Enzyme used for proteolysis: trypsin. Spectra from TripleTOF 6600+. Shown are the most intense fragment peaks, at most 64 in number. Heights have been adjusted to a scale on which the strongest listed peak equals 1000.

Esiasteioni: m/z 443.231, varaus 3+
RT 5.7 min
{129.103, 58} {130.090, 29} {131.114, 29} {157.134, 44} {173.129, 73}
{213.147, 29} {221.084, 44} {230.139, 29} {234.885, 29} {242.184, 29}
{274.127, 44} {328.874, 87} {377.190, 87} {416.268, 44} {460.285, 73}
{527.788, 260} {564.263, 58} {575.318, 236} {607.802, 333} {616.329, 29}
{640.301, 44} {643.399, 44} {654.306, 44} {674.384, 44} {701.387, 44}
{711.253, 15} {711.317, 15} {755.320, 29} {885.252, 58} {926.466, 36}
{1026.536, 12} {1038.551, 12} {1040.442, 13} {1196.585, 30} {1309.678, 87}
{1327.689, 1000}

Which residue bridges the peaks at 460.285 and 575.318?
Between the peaks lies a gap of 115.033, matching aspartate (D), for which the residue mass is 115.027.

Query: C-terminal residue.
Arginine (R)

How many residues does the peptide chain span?
The peptide has 11 residues.

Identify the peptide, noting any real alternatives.
IC(cam)KDHVDSVVR (prob. 0.99)

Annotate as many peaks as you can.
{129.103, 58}[?] {130.090, 29}[?] {131.114, 29}[?] {157.134, 44}[?] {173.129, 73}[?]
{213.147, 29}[?] {221.084, 44}[?] {230.139, 29}[?] {234.885, 29}[?] {242.184, 29}[?]
{274.127, 44}[b2] {328.874, 87}[?] {377.190, 87}[b6 2+] {416.268, 44}[?] {460.285, 73}[y4]
{527.788, 260}[y9 2+] {564.263, 58}[?] {575.318, 236}[y5] {607.802, 333}[y10 2+] {616.329, 29}[?]
{640.301, 44}[?] {643.399, 44}[?] {654.306, 44}[b5] {674.384, 44}[y6] {701.387, 44}[?]
{711.253, 15}[?] {711.317, 15}[?] {755.320, 29}[?] {885.252, 58}[?] {926.466, 36}[y8]
{1026.536, 12}[?] {1038.551, 12}[?] {1040.442, 13}[?] {1196.585, 30}[y10-H2O] {1309.678, 87}[?]
{1327.689, 1000}[precursor]

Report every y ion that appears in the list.
y4, y5, y6, y8, y9 and y10.

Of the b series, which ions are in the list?
b2, b5 and b6.

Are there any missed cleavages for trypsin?
1 (after K3).